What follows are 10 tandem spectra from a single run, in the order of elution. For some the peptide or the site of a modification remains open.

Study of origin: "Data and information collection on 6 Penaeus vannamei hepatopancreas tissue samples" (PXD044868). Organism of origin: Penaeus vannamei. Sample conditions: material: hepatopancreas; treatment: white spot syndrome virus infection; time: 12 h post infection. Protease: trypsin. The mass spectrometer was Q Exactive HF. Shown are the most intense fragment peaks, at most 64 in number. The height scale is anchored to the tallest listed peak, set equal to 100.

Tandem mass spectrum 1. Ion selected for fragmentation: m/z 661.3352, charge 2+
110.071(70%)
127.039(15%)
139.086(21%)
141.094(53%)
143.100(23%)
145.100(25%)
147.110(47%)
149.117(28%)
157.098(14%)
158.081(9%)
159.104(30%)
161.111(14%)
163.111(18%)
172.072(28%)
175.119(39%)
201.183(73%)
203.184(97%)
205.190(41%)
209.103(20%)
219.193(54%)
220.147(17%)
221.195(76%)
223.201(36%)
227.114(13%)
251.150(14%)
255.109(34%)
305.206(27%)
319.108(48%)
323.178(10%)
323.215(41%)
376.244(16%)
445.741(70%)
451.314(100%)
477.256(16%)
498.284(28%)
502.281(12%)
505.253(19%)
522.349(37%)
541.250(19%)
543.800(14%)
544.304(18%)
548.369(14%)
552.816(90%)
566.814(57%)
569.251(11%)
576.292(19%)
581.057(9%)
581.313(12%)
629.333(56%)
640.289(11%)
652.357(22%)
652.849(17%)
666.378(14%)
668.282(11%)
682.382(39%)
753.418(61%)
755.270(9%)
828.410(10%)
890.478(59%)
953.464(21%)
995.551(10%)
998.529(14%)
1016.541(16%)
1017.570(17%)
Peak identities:
| m/z | ion |
|---|---|
| 451.314 | y1 +K[iTRAQ8plex] |
| 522.349 | y2 +A |
| 682.382 | y3 +C[Carbamidomethyl] |
| 753.418 | y4 +A |
| 890.478 | y5 +H |
| 445.741 | y5++ |
| 502.281 | y6++ +I |
| 172.072 | b2 +GN |
| 319.108 | b3 +M[Oxidation] |
| 569.251 | b5 +IH |
| 640.289 | b6 +A |
| 255.109 | b3-CH4SO |
| 541.250 | a5 |
| 629.333 | p-CH4SO++ |
| 110.071 | Imm-H |
Rank 1: GNM[Oxidation]IHAC[Carbamidomethyl]AK[iTRAQ8plex], 99%

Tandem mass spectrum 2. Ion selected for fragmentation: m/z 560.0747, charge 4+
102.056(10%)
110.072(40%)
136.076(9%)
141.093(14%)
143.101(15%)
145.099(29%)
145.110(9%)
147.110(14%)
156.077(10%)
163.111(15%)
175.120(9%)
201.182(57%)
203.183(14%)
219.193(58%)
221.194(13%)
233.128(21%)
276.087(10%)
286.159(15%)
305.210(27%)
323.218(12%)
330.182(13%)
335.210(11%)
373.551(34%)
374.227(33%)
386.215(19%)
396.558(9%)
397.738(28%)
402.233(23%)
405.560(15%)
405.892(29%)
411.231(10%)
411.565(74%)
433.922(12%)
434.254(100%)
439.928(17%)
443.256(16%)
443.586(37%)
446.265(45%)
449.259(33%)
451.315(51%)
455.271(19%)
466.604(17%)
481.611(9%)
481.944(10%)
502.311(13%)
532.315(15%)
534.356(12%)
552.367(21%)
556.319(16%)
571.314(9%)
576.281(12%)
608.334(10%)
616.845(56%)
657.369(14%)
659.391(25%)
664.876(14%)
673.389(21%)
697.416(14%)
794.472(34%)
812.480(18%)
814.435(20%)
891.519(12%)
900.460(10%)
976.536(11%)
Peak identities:
| m/z | ion |
|---|---|
| 451.315 | y1 +K[iTRAQ8plex] |
| 552.367 | y2 +T |
| 812.480 | y4 +PY |
| 455.271 | y5++ +P |
| 556.319 | y9+++ |
| 434.254 | b1 +[iTRAQ8plex]-E |
| 571.314 | b2 +H |
| 286.159 | b2++ |
| 502.311 | b3++ +K[iTRAQ8plex] |
| 335.210 | b3+++ |
| 373.551 | b4+++ +D |
| 608.334 | b5++ +N[Ammonia-loss] |
| 405.892 | b5+++ |
| 664.876 | b6++ +L |
| 443.586 | b6+++ |
| 534.356 | y2-H2O |
| 697.416 | y3-H2O |
| 794.472 | y4-H2O |
| 397.738 | y4-H2O++ |
| 891.519 | y5-H2O |
| 446.265 | y5-H2O++ |
| 102.056 | Imm-E |
| 110.072 | Imm-H |
| 136.076 | Imm-Y |
Rank 1: [iTRAQ8plex]-EHK[iTRAQ8plex]DN[Ammonia-loss]LPPYTK[iTRAQ8plex], 70%

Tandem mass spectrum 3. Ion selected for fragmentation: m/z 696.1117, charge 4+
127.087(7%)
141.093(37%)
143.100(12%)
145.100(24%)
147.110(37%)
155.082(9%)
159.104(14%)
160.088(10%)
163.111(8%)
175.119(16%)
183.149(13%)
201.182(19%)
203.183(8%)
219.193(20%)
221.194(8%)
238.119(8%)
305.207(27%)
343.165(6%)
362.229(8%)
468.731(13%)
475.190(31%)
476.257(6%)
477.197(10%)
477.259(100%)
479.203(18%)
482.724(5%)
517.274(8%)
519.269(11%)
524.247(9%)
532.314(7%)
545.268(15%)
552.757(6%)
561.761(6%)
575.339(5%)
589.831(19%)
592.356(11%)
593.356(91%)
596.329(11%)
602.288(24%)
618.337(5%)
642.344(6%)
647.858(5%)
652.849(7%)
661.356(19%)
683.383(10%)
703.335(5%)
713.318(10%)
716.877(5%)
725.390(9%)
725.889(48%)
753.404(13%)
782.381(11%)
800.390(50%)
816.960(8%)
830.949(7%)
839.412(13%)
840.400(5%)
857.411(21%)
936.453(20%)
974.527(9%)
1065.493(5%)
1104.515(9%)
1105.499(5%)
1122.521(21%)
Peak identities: -
Rank 1: none found

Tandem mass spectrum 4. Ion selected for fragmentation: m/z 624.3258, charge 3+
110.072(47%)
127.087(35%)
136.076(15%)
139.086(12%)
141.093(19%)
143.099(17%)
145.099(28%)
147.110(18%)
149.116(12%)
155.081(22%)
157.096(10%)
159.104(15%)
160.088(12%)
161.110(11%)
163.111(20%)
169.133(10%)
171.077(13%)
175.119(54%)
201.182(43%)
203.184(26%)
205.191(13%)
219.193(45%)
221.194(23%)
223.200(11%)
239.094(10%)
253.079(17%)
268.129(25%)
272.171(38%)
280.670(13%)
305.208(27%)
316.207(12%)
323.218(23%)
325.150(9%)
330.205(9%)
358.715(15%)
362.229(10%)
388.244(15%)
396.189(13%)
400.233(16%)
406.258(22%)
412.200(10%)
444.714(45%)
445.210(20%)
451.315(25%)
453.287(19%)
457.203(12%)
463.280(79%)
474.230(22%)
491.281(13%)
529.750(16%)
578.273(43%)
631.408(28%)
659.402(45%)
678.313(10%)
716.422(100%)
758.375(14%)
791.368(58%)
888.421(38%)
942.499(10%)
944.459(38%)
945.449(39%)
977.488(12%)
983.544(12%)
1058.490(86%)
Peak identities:
| m/z | ion |
|---|---|
| 175.119 | y1 +R |
| 474.230 | y4 +P[Oxidation]GE |
| 678.313 | y6 +GF |
| 791.368 | y7 +P[Oxidation] |
| 396.189 | y7++ |
| 888.421 | y8 +P |
| 444.714 | y8++ |
| 945.449 | y9 +G |
| 1058.490 | y10 +P[Oxidation] |
| 529.750 | y10++ |
| 578.273 | y11++ +P |
| 406.258 | b1 +[iTRAQ8plex]-T |
| 463.280 | b2 +G |
| 659.402 | b4 +PV |
| 716.422 | b5 +G |
| 983.544 | b8 +PP[Oxidation]G |
| 457.203 | y4-NH3 |
| 631.408 | a4 |
| 127.087 | int GP-CO |
| 155.081 | int GP |
| 157.096 | int VG |
| 171.077 | int P[Oxidation]G |
| 268.129 | int GPP[Oxidation] |
| 325.150 | int GPP[Oxidation]G |
Rank 1: [iTRAQ8plex]-TGPVGPP[Oxidation]GPP[Oxidation]GFP[Oxidation]GER, 75%

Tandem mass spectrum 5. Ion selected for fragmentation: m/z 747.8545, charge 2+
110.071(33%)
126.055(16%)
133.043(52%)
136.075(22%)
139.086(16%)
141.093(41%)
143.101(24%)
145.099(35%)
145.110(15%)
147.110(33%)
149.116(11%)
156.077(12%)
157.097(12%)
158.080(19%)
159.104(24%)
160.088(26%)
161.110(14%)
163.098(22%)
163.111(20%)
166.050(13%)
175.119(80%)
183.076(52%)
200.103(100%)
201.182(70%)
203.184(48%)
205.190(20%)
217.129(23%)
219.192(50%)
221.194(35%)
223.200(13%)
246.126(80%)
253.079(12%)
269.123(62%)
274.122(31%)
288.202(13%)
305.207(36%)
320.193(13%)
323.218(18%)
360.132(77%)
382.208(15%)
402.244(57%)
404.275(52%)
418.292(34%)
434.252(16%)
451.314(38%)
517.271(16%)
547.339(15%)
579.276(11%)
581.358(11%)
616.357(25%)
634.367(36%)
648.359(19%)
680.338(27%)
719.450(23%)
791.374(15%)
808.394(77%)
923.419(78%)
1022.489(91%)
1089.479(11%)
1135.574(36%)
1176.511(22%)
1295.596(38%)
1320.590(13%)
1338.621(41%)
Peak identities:
| m/z | ion |
|---|---|
| 175.119 | y1 +R |
| 288.202 | y2 +I |
| 402.244 | y3 +N |
| 517.271 | y4 +D |
| 680.338 | y5 +Y |
| 808.394 | y6 +Q |
| 923.419 | y7 +D |
| 1022.489 | y8 +V |
| 1135.574 | y9 +I |
| 1295.596 | y10 +C[Carbamidomethyl] |
| 200.103 | b2 +AQ |
| 360.132 | b3 +C[Carbamidomethyl] |
| 1320.590 | b11 |
| 791.374 | y6-NH3 |
| 183.076 | b2-NH3 |
| 133.043 | Imm-C(cam) |
| 136.075 | Imm-Y |
Rank 1: AQC[Carbamidomethyl]IVDQYDNIR, 99%
Protein match: Endothelin-converting enzyme 1 (C7M84_021305, A0A3R7LPK0)

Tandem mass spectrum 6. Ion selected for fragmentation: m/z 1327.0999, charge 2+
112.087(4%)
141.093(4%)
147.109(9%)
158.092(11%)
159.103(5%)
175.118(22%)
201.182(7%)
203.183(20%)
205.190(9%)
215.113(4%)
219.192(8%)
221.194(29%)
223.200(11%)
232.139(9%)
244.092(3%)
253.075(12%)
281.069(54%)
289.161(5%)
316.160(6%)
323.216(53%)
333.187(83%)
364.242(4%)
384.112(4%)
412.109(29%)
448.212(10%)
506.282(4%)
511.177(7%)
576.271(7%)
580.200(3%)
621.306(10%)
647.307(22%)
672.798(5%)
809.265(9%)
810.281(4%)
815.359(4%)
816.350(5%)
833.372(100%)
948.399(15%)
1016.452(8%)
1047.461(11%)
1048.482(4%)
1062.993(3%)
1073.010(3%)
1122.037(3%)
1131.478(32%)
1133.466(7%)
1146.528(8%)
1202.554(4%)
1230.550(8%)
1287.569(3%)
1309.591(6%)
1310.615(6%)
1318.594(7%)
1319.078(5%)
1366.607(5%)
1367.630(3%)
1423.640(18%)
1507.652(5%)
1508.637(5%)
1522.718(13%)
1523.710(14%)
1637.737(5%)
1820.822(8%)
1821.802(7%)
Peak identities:
| m/z | ion |
|---|---|
| 175.118 | y1 +R |
| 232.139 | y2 +G |
| 333.187 | y3 +T |
| 448.212 | y4 +D |
| 576.271 | y5 +Q |
| 647.307 | y6 +A |
| 833.372 | y8 +GE |
| 948.399 | y9 +D |
| 1047.461 | y10 +V |
| 1146.528 | y11 +V |
| 1309.591 | y12 +Y |
| 1366.607 | y13 +G |
| 1423.640 | y14 +G |
| 1522.718 | y15 +V |
| 1637.737 | y16 +D |
| 1821.802 | y18 +SN[Ammonia-loss] |
| 1016.452 | b6 |
| 1131.478 | b7 +D |
| 1230.550 | b8 +V |
| 1287.569 | b9 +G |
| 1507.652 | b11 +GY |
| 1820.822 | b14 +VVD |
| 158.092 | y1-NH3 |
| 215.113 | y2-NH3 |
| 316.160 | y3-NH3 |
| 815.359 | y8-H2O |
| 816.350 | y8-NH3 |
| 1202.554 | a8 |
| 1318.594 | p-NH3++ |
| 244.092 | int QD |
| 112.087 | Imm-R-NH3 |
| 1523.710 | y15 isotope |
Rank 1: [iTRAQ8plex]-C[Carbamidomethyl]HMVSN[Ammonia-loss]DVGGYVVDGEAQDTGR, 70%

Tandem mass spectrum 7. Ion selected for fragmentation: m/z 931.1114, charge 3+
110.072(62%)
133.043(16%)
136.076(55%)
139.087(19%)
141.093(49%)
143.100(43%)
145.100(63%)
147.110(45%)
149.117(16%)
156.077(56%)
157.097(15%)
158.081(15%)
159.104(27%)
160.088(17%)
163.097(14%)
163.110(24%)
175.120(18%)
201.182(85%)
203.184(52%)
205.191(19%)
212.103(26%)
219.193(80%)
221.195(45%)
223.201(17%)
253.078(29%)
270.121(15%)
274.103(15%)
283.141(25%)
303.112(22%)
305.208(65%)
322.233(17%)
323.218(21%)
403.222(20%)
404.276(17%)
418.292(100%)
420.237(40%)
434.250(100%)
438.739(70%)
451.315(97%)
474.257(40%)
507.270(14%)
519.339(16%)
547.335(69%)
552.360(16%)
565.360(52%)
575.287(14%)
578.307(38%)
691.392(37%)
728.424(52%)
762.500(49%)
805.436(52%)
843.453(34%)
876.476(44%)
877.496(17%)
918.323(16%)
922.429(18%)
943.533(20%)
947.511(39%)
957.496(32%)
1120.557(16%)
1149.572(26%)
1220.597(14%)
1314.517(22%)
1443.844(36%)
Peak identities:
| m/z | ion |
|---|---|
| 451.315 | y1 +K[iTRAQ8plex] |
| 565.360 | y2 +N |
| 728.424 | y3 +Y |
| 843.453 | y4 +N[Deamidated] |
| 957.496 | y5 +N |
| 1120.557 | y6 +Y |
| 922.429 | y13++ |
| 420.237 | b1 +[iTRAQ8plex]-D |
| 507.270 | b2 +S |
| 578.307 | b3 +A |
| 691.392 | b4 +L |
| 805.436 | b5 +N |
| 876.476 | b6 +A |
| 947.511 | b7 +A |
| 1149.572 | b9 +SD |
| 1220.597 | b10 +A |
| 274.103 | int ASD |
| 136.076 | Imm-Y |
Rank 1: [iTRAQ8plex]-DSALNAASDASTDFYNN[Deamidated]YNK[iTRAQ8plex] at M+1, 85%
Protein match: Dystonin (C7M84_001424, A0A423TTR8)

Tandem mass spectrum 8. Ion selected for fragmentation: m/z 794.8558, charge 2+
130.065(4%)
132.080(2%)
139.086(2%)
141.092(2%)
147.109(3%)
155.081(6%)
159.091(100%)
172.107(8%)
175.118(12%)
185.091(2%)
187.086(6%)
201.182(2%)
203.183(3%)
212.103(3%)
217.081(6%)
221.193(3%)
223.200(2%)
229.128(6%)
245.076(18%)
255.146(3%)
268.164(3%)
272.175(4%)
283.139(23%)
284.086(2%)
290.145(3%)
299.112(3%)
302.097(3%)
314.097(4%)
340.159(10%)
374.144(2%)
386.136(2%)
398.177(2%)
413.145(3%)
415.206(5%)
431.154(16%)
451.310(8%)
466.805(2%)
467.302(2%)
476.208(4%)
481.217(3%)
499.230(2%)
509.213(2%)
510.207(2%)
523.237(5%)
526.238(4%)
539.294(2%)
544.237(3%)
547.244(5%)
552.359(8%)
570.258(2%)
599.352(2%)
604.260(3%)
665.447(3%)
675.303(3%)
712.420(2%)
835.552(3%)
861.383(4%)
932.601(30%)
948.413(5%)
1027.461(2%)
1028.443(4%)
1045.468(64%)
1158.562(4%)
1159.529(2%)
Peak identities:
| m/z | ion |
|---|---|
| 175.118 | y1 +R |
| 290.145 | y2 +D |
| 476.208 | y4 +GE |
| 547.244 | y5 +A |
| 675.303 | y6 +Q |
| 861.383 | y7 +W |
| 948.413 | y8 +S |
| 1045.468 | y9 +P |
| 523.237 | y9++ |
| 245.076 | b2 +DE |
| 431.154 | b3 +W |
| 544.237 | b4 +L |
| 1027.461 | y9-H2O |
| 1028.443 | y9-NH3 |
| 413.145 | b3-H2O |
| 217.081 | a2 |
| 185.091 | int PS |
| 284.086 | int GED-H2O |
| 302.097 | int GED |
| 499.230 | int PSWQ |
| 159.091 | Imm-W |
Rank 1: DEWLPSWQAGEDR, 99%

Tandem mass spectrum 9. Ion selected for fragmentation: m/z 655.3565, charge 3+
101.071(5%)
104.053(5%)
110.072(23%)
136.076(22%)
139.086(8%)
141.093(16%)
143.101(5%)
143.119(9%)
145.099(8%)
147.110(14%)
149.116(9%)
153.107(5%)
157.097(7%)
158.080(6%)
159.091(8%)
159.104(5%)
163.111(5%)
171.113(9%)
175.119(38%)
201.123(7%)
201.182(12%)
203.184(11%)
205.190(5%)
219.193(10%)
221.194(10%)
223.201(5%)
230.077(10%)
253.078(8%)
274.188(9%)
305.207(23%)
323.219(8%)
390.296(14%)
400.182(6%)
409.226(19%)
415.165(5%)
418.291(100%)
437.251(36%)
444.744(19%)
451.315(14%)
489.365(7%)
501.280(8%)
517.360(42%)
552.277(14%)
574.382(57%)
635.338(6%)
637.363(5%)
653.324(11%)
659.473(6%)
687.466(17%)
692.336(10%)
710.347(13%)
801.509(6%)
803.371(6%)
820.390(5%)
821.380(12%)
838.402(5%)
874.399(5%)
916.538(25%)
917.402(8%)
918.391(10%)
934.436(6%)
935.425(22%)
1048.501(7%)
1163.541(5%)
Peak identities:
| m/z | ion |
|---|---|
| 175.119 | y1 +R |
| 274.188 | y2 +V |
| 437.251 | y3 +Y |
| 552.277 | y4 +D |
| 653.324 | y5 +T |
| 710.347 | y6 +G |
| 838.402 | y7 +Q |
| 935.425 | y8 +N[Ammonia-loss] |
| 1048.501 | y9 +L |
| 1163.541 | y10 +D |
| 418.291 | b1 +[iTRAQ8plex]-L |
| 517.360 | b2 +V |
| 574.382 | b3 +G |
| 687.466 | b4 +L |
| 801.509 | b5 +N |
| 916.538 | b6 +D |
| 692.336 | y6-H2O |
| 820.390 | y7-H2O |
| 821.380 | y7-NH3 |
| 917.402 | y8-H2O |
| 918.391 | y8-NH3 |
| 390.296 | a1 |
| 489.365 | a2 |
| 659.473 | a4 |
| 143.119 | int GL-CO |
| 157.097 | int VG |
| 171.113 | int GL |
| 230.077 | int ND |
| 400.182 | int GLND |
| 101.071 | Imm-Q |
| 136.076 | Imm-Y |
Rank 1: [iTRAQ8plex]-LVGLNDLN[Ammonia-loss]QGTDYVR, 35%

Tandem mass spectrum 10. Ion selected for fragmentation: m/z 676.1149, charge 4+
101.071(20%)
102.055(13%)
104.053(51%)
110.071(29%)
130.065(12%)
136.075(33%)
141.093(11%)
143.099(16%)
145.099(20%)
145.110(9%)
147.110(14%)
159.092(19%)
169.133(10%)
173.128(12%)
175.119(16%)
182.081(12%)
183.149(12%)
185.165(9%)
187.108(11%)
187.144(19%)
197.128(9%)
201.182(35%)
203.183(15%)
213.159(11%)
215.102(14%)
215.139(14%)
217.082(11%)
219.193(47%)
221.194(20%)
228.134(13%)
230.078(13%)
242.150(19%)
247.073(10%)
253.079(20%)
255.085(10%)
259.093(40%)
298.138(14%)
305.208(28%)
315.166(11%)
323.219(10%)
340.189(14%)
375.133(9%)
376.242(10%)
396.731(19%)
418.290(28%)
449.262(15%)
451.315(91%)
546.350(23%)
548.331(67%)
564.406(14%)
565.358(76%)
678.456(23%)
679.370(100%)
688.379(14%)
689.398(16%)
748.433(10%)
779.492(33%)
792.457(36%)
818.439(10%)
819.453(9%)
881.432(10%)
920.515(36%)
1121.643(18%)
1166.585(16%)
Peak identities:
| m/z | ion |
|---|---|
| 451.315 | y1 +K[iTRAQ8plex] |
| 565.358 | y2 +N |
| 678.456 | y3 +L |
| 779.492 | y4 +T |
| 1121.643 | y8 |
| 449.262 | b2 +[iTRAQ8plex]-GS |
| 548.331 | b3 +V |
| 679.370 | b4 +M |
| 792.457 | b5 +L |
| 920.515 | b6 +Q |
| 1166.585 | b8 +MD |
| 187.108 | int SV |
| 187.144 | int LT-CO |
| 197.128 | int LT-H2O |
| 215.102 | int DV |
| 215.139 | int LT |
| 217.082 | int DT |
| 228.134 | int LN |
| 230.078 | int N[Deamidated]GG |
| 242.150 | int LQ |
| 247.073 | int MD |
| 375.133 | int QMD |
| 101.071 | Imm-Q |
| 104.053 | Imm-M |
Rank 1: [iTRAQ8plex]-GSVMLQMDVDTVN[Deamidated]GGLTLNK[iTRAQ8plex], 90%
Protein match: Putative selenium-binding protein 1 (C7M84_005089, A0A3R7PLZ1)